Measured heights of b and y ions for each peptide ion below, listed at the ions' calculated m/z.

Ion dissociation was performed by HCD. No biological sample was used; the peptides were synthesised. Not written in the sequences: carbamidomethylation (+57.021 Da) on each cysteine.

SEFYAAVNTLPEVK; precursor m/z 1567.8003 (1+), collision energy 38
147.113 180 y1
217.082 789 b2
246.181 619 y2
364.150 859 b3
375.224 70 y3
472.277 999 y4
527.214 120 b4
585.361 90 y5
598.251 290 b5
669.288 280 b6
768.356 60 b7
800.451 50 y7

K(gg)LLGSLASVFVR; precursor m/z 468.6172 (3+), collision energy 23
175.119 40 y1
211.132 10 y3^2+
260.666 90 y4^2+
274.187 100 y2
304.182 120 y5^2+
307.187 10 b5^2+
339.700 90 y6^2+
356.229 40 b2
363.729 50 b6^2+
396.242 10 y7^2+
399.248 140 b7^2+
421.256 889 y3
442.764 80 b8^2+
468.269 70 y9^2+
469.313 80 b3
520.324 360 y4
526.335 30 b4
607.356 999 y5
613.367 410 b5
678.393 420 y6
726.451 599 b6
791.477 20 y7
797.488 260 b7
884.520 130 b8
983.588 20 b9

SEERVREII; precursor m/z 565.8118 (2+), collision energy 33
132.102 250 y1
217.082 170 b2
379.201 160 b6^2+
393.253 260 y6^2+
443.723 330 b7^2+
457.775 999 y7^2+
500.265 140 b8^2+
629.398 150 y5

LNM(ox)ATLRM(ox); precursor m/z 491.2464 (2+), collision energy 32
166.053 230 y1
228.134 539 b2
322.154 260 y2
375.170 200 b3
434.704 160 y7^2+
435.238 270 y3
536.286 759 y4
607.323 999 y5
754.359 589 y6
868.402 230 y7

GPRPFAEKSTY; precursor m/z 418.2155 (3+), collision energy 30
155.081 70 b2
156.095 210 b3^2+
182.081 749 y1
278.156 160 b5^2+
283.129 200 y2
311.183 789 b3
313.674 180 b6^2+
408.235 90 b4
485.759 190 b9^2+
498.256 490 y4
536.283 130 b10^2+
549.783 310 y9^2+
555.304 999 b5
626.341 440 b6
627.298 539 y5
698.336 380 y6
755.383 480 b7
883.478 110 b8

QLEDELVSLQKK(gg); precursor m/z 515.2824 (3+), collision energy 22
242.150 40 b2
259.158 30 y3^2+
261.156 60 y1
315.700 100 y4^2+
359.216 420 y5^2+
371.193 20 b3
389.251 80 y2
408.751 200 y6^2+
465.293 70 y7^2+
486.219 20 b4
517.309 370 y3
529.814 40 y8^2+
587.327 130 y9^2+
615.262 200 b5
630.393 220 y4
651.849 170 y10^2+
708.391 40 y11^2+
717.425 999 y5
728.346 519 b6
816.494 120 y6
827.415 110 b7
914.447 50 b8